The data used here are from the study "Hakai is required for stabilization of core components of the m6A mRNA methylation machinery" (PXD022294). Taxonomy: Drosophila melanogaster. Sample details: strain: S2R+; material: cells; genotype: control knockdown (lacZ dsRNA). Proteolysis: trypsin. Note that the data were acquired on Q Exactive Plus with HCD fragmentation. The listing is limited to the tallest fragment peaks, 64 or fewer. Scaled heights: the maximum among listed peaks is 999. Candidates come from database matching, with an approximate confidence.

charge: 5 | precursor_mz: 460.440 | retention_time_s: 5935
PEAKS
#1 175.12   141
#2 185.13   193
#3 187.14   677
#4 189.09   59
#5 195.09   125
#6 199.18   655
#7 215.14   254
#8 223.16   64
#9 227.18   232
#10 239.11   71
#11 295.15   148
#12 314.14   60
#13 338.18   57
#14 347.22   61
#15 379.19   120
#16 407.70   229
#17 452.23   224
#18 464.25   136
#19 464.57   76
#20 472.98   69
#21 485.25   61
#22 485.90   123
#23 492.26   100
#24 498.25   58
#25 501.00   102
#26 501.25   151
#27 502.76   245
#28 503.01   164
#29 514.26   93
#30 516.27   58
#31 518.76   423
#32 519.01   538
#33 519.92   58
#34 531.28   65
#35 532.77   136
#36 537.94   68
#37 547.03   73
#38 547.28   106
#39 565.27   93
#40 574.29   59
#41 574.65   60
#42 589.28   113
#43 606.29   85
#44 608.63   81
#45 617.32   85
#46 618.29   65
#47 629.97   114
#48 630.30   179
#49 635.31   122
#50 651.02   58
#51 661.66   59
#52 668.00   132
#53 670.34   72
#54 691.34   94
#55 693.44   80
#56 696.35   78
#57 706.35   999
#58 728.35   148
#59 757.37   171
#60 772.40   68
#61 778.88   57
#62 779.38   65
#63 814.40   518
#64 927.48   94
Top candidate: LLALGHHTPFM(+15.99)HIGPAHNYR [secure]
Modified residues: oxidation on M11; Formula: C105H156N32O25S; Monoisotopic mass: 2297.1640 Da; Intensity explained: 41%; Cleavages seen: 14 of 19
Explained peaks: 175.12 y(1); 338.18 y(2); 452.23 y(3); 589.28 y(4); 295.15 y(4)^2+; 757.37 y(6); 379.19 y(6)^2+; 814.40 y(7); 407.70 y(7)^2+; 927.48 y(8); 464.25 y(8)^2+; 532.77 y(9)^2+; 606.29 y(10)^2+; 728.35 y(12)^2+; 485.90 y(12)^3+; 778.88 y(13)^2+; 565.27 y(14)^3+; 629.97 y(16)^3+; 691.34 y(18)^3+; 227.18 b(2); 574.29 y(10)-CH4SO^2+; 696.35 y(12)-CH4SO^2+; 199.18 a(2); 630.30 y(16)^3+ M+1; 779.38 y(13)^2+ M+1